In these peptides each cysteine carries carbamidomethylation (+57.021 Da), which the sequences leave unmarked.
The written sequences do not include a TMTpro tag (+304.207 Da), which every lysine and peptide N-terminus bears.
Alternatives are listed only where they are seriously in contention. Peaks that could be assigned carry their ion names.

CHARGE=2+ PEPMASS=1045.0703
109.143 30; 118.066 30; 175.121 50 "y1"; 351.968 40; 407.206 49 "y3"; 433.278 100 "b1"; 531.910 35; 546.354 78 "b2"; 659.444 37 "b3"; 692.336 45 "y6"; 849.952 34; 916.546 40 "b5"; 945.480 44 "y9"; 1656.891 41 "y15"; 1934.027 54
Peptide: QLLQEEVGPVGVETMR
How sure: 0.99
Mods: only the fixed ones
Formula: C84[13C]7H154N22[15N]2O29S
Calculated monoisotopic mass: 2088.1210 Da
Precursor error: +2.4 ppm
Intensity explained: 68%
Bond coverage: 8 of 15
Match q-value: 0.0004
Protein match: Probable D-lactate dehydrogenase, mitochondrial (Ldhd, Q7TNG8)
Location: 451-466
Protein's organism: Mus musculus
Precursor neutral mass: 2088.126 Da
Residues the ladder does not order: Q4-E5, E6-V7, G8-V10, G11-E13, T14-M15

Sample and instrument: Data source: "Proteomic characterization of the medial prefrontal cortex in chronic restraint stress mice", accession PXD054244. Origin (species): Mus musculus. Sample details: material: medial prefrontal cortex. Protein cleavage by trypsin. Acquisition was done on Orbitrap Fusion Lumos.